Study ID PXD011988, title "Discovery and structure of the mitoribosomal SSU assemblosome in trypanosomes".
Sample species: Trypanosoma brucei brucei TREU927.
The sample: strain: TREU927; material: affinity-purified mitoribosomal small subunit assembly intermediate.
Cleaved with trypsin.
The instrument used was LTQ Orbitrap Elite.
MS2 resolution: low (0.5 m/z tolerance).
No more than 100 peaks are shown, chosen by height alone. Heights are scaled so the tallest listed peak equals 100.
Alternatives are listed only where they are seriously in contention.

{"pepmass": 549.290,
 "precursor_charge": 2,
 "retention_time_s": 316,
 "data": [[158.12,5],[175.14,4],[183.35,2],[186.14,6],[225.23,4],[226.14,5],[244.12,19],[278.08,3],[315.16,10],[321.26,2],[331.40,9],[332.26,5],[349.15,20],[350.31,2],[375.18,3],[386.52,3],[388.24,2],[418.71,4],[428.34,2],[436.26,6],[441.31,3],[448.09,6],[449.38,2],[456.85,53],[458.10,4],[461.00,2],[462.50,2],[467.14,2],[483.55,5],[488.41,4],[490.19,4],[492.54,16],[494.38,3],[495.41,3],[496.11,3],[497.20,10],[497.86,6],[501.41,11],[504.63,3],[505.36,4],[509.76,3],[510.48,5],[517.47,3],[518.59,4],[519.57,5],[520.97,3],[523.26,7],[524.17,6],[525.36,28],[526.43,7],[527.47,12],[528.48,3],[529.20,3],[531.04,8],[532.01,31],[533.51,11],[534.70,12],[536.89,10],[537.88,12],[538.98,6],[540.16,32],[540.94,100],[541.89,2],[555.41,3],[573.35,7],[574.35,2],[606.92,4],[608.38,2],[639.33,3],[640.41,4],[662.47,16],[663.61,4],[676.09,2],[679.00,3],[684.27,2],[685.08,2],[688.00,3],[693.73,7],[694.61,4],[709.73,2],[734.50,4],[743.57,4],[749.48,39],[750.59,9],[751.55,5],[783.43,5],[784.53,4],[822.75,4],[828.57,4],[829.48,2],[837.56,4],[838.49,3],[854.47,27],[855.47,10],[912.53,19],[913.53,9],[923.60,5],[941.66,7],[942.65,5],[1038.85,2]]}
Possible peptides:
  NAYSHPLAPK (99%)
Modified residues: none; Monoisotopic mass: 1096.5665 Da; Intensity explained: 44%; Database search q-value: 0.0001; Protein match: tRNA/rRNA methyltransferase SpoU type domain-containing protein (Tb09.211.3800, Q38DC9); Location: 67-76
Matched peaks: 158.12 is a2, 186.14 is b2, 226.14 is y2-H2O, 244.12 is y2, 315.16 is y3, 321.26 is a3, 349.15 is b3, 350.31 is b3 iso1, 428.34 is y4, 436.26 is b4, 456.85 is y8^2, 492.54 is y9^2, 525.36 is y5, 526.43 is y5 iso1, 540.16 is precursor-H2O^2, 573.35 is b5, 574.35 is b5 iso1, 662.47 is y6, 663.61 is y6 iso1, 749.48 is y7, 750.59 is y7 iso1, 783.43 is b7, 854.47 is b8, 855.47 is b8 iso1, 912.53 is y8, 913.53 is y8 iso1